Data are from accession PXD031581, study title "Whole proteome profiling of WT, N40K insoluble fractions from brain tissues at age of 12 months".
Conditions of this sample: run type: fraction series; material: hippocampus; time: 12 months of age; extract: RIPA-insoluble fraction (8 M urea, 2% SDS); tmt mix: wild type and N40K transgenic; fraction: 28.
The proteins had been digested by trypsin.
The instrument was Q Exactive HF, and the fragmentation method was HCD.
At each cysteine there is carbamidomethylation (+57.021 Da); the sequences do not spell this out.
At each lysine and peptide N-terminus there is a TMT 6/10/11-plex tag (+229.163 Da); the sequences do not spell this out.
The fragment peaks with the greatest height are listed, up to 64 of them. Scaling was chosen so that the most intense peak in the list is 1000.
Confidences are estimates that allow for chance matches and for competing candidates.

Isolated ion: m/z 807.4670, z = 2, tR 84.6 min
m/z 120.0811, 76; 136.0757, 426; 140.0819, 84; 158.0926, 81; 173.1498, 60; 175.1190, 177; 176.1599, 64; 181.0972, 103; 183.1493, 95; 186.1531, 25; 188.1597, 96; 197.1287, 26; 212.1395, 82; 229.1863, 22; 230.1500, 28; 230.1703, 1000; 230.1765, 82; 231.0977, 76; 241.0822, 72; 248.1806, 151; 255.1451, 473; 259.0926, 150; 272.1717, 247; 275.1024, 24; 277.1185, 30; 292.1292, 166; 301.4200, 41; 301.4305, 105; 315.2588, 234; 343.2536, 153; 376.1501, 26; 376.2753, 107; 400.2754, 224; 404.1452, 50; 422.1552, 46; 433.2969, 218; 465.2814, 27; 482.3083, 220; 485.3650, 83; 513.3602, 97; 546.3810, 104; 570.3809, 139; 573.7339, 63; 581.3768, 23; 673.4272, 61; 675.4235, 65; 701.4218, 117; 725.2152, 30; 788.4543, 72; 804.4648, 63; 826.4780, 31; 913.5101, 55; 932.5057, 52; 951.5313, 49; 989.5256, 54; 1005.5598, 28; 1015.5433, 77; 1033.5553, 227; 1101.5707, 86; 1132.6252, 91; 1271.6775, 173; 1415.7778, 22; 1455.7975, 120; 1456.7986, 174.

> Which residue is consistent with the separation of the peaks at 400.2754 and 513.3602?
The peaks are 113.0848 apart, matching leucine or isoleucine (L/I) with residue mass 113.0841.

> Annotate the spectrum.
y1 +R (175.12); y2 +P (272.17); y4 +PI (482.31); y5 +V (581.38); y8 +SGT (826.48); y9 +S (913.51); y11 +GM (1101.57); y13 +GL (1271.68); b1 +L (343.25); b2 +G (400.28); b3 +L (513.36); b4 +G (570.38); b5 +M (701.42); b6 +S (788.45); b8 +SG (932.51); b9 +T (1033.56); b10 +V (1132.63); y1-NH3 (158.09); y2-NH3 (255.15); y4-NH3 (465.28); b9-H2O (1015.54); a1 (315.26); a3 (485.37); a5 (673.43); a9 (1005.56); internal VP (197.13); intact tag (230.17)

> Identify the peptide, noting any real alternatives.
LGLGMSSGTVPIPR
Estimated confidence: confident, 99%

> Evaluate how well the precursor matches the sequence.
Using the theoretical m/z of 807.4660, one obtains an error of +1.3 ppm.

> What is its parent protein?
E3 ubiquitin-protein ligase HERC2 (Herc2, Q4U2R1), residues 3025 to 3038 (other genes whose proteins hold it: 1).

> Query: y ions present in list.
y1, y2, y4, y5, y8, y9, y11 and y13.